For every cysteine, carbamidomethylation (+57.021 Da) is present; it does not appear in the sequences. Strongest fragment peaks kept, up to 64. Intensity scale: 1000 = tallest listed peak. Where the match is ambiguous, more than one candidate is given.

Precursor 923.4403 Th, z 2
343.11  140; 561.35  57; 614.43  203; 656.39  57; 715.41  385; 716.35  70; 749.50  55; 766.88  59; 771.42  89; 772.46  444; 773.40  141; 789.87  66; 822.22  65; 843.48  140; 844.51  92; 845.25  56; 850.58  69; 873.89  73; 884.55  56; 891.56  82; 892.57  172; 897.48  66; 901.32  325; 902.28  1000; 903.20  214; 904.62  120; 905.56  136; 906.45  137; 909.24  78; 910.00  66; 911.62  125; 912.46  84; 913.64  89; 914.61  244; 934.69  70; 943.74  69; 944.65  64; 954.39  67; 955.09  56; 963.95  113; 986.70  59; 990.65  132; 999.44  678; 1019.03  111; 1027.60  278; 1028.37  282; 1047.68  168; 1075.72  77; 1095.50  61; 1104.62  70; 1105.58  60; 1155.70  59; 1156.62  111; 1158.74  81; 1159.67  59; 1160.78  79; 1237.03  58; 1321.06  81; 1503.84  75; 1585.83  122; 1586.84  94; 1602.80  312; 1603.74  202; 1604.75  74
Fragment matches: no assignments
Ranked matches: no confident match
Precursor neutral mass: 1844.866 Da

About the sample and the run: Taxon: Mus musculus. The experiment used LTQ Orbitrap Elite as its mass spectrometer. Fragment masses are of low resolution, good to about 0.5 m/z.